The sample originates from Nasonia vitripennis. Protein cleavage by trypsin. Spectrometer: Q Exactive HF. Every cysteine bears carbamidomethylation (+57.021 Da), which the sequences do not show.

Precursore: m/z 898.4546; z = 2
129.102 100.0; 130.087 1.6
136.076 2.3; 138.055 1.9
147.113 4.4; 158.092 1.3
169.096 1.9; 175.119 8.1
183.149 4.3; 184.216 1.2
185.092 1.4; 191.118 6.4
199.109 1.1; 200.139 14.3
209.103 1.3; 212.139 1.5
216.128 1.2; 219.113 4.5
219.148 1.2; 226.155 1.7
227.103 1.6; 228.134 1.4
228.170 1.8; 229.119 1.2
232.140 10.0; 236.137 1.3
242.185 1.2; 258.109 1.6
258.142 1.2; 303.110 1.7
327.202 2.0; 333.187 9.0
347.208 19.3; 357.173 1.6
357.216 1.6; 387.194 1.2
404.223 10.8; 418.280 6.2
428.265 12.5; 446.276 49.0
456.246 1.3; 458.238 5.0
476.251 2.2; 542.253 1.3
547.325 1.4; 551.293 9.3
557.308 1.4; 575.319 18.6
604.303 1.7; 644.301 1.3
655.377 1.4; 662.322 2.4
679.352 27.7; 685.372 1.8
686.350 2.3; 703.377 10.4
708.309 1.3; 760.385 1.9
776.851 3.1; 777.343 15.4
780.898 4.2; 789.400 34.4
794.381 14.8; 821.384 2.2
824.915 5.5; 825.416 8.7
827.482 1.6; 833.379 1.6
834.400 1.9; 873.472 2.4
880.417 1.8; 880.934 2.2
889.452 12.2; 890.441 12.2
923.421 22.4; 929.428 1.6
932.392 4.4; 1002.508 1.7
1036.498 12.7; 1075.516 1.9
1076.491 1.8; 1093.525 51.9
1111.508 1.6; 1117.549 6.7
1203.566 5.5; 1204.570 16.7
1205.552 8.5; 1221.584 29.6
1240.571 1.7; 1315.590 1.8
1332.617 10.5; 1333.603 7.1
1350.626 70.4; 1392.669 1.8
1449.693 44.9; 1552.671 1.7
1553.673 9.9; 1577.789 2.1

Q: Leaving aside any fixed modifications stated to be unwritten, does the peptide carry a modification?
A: The answer is no.

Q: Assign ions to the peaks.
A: y1 +R at 175.119; y2 +G at 232.140; y3 +T at 333.187; y4 +A at 404.223; y5 +F at 551.293; y6 +Q at 679.352; y7 +D at 794.381; y8 +E at 923.421; y9 +L at 1036.498; y10 +G at 1093.525; y11 +Q at 1221.584; y12 +E at 1350.626; y13 +V at 1449.693; y14 +K at 1577.789; y14²⁺ at 789.400; y15²⁺ +A at 824.915; b2 +FA at 219.113; b3 +K at 347.208; b4 +V at 446.276; b5 +E at 575.319; b6 +Q at 703.377; b10 at 1117.549; b12 +QF at 1392.669; y1-NH3 at 158.092; y4-NH3 at 387.194; y6-NH3 at 662.322; y7-NH3 at 777.343; y10-H2O at 1075.516; y10-NH3 at 1076.491; y11-H2O at 1203.566; y12-H2O at 1332.617; y12-NH3 at 1333.603; b4-H2O at 428.265; b5-H2O at 557.308; b6-H2O at 685.372; b6-NH3 at 686.350; a2 at 191.118; a4 at 418.280; a5 at 547.325; parent-H2O²⁺ at 889.452; internal AK at 200.139; internal KV at 228.170; internal VE at 229.119; internal EQ at 258.109; internal VEQ at 357.173; y15²⁺+i at 825.416

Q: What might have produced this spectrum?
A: FAKVEQGLEDQFATGR
Chance of being right: 0.99

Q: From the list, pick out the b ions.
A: b2, b3, b4, b5, b6, b10 and b12.